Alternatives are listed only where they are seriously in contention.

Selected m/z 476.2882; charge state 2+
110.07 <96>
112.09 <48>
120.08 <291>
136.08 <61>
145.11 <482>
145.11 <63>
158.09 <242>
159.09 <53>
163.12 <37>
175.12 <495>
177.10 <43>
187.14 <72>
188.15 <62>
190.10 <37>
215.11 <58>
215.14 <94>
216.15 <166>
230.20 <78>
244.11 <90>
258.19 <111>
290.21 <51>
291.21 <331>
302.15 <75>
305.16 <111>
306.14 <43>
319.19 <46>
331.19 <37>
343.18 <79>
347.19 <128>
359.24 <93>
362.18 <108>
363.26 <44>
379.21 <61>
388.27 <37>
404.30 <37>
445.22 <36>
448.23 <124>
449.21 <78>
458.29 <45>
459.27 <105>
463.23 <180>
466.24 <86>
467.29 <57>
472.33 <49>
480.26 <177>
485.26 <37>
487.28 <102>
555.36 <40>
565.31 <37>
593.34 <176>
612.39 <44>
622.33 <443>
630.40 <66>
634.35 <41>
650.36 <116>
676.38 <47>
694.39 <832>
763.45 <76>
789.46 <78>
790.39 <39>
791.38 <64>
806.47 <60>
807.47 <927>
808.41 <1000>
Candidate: [iTRAQ4plex]-ITITGFR
Confidence: 0.99
Molecular formula: C41[13C]3H74N11[15N]O11
Share of listed intensity explained: 42%
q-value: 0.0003
Organism: Mus musculus
Observed mass: 950.562 Da
Order taken from the database: none
Fragment ions:
110.07 <96> [?]
112.09 <48> [imm R-17]
120.08 <291> [imm F]
136.08 <61> [?]
145.11 <482> [cleaved tag]
145.11 <63> [?]
158.09 <242> [y1-17]
159.09 <53> [?]
163.12 <37> [?]
175.12 <495> [y1]
177.10 <43> [?]
187.14 <72> [?]
188.15 <62> [?]
190.10 <37> [?]
215.11 <58> [?]
215.14 <94> [?]
216.15 <166> [?]
230.20 <78> [a1]
244.11 <90> [?]
258.19 <111> [b1]
290.21 <51> [?]
291.21 <331> [?]
302.15 <75> [?]
305.16 <111> [y2-17]
306.14 <43> [int TGF]
319.19 <46> [?]
331.19 <37> [?]
343.18 <79> [?]
347.19 <128> [?]
359.24 <93> [b2]
362.18 <108> [y3-17]
363.26 <44> [?]
379.21 <61> [y3]
388.27 <37> [?]
404.30 <37> [?]
445.22 <36> [?]
448.23 <124> [?]
449.21 <78> [?]
458.29 <45> [?]
459.27 <105> [?]
463.23 <180> [y4-17]
466.24 <86> [?]
467.29 <57> [precursor-18(2+)]
472.33 <49> [b3]
480.26 <177> [y4]
485.26 <37> [?]
487.28 <102> [?]
555.36 <40> [b4-18]
565.31 <37> [?]
593.34 <176> [y5]
612.39 <44> [b5-18]
622.33 <443> [?]
630.40 <66> [b5]
634.35 <41> [?]
650.36 <116> [?]
676.38 <47> [y6-18]
694.39 <832> [y6]
763.45 <76> [?]
789.46 <78> [?]
790.39 <39> [?]
791.38 <64> [?]
806.47 <60> [?]
807.47 <927> [?]
808.41 <1000> [?]

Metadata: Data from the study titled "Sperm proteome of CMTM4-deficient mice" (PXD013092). Origin (species): Mus musculus. Sample details: material: sperm; itraq mix: Cmtm4 knockout and wild type. Enzyme used for proteolysis: trypsin. Acquisition instrument: Q Exactive.